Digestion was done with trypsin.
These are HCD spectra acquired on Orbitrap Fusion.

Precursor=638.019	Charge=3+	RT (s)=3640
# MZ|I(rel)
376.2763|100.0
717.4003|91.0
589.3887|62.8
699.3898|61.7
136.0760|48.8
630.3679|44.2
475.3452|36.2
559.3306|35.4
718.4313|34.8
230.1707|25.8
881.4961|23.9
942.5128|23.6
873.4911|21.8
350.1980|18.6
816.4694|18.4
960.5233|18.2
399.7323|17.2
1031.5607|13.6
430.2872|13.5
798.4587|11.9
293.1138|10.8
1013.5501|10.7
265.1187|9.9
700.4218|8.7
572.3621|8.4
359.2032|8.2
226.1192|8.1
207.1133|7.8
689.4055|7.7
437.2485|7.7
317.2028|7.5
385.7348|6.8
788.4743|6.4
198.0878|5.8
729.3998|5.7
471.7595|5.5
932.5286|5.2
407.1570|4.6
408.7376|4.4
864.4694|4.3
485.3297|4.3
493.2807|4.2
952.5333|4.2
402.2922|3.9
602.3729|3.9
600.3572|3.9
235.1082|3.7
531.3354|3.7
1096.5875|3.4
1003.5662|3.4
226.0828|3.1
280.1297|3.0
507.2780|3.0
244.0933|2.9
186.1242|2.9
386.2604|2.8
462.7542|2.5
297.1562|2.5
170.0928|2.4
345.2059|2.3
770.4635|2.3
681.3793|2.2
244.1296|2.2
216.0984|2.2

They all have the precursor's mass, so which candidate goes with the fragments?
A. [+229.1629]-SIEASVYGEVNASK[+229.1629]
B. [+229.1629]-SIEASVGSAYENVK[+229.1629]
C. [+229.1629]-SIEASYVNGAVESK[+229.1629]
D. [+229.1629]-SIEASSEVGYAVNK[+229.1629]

Choice B ([+229.1629]-SIEASVGSAYENVK[+229.1629]). Count the b and y ions that match: 8 for A, 16 for B, 6 for C and 7 for D.

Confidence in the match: confident, 99%
Annotated peaks:
Imm-Y 136.0760
internal GSA-H2O 198.0878
internal AY-CO 207.1133
internal GSA 216.0984
internal EN-H2O 226.0828
internal SVG-H2O 226.1192
intact tag 230.1707
internal AY 235.1082
internal EN 244.0933
internal SVG 244.1296
internal YE-CO 265.1187
internal YE 293.1138
b1 317.2028
y1 376.2763
a2 402.2922
internal YEN 407.1570
b2 430.2872
y2 475.3452
a3 531.3354
b3 559.3306
y3-NH3 572.3621
y3 589.3887
a4 602.3729
b4 630.3679
a5 689.4055
b5-H2O 699.3898
y4-H2O 700.4218
b5 717.4003
y4 718.4313
a6 788.4743
b6-H2O 798.4587
b6 816.4694
y5-NH3 864.4694
b7 873.4911
y5 881.4961
a8 932.5286
b8-H2O 942.5128
y6 952.5333
b8 960.5233
a9 1003.5662
b9-H2O 1013.5501
b9 1031.5607
y8 1096.5875